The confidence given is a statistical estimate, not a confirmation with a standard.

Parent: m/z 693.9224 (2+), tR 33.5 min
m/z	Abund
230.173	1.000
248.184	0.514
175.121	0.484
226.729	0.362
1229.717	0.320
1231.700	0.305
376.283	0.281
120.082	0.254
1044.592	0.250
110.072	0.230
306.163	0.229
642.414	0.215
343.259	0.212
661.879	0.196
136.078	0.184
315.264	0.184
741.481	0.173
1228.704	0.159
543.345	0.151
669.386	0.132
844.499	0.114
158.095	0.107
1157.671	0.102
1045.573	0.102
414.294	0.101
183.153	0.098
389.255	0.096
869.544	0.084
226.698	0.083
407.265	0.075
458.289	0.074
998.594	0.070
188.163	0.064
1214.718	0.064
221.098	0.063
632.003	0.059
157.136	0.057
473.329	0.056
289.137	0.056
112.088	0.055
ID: (tmt)-IAEVVQETLR, secure
Mods: a TMT 6/10/11-plex tag on the N-terminus | Precursor mass error: +15.9 ppm | Intensity explained: 44% | Bond coverage: 8 of 9
What each peak is:
- immonium R-NH3, 112.088
- y1-NH3+, 158.095
- y1+, 175.121
- tag ion, 230.173
- a1+, 315.264
- b1+, 343.259
- y3+, 389.255
- b2+, 414.294
- b3+, 543.345
- b4+, 642.414
- b5+, 741.481
- y7+, 844.499
- b6+, 869.544
- b7+, 998.594
- y9+, 1044.592

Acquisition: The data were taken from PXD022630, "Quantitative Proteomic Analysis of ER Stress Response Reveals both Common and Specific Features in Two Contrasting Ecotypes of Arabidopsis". Species of origin: Arabidopsis thaliana. Conditions of this sample: material: whole seedlings. The protease used was trypsin. Instrument: Q Exactive, HCD.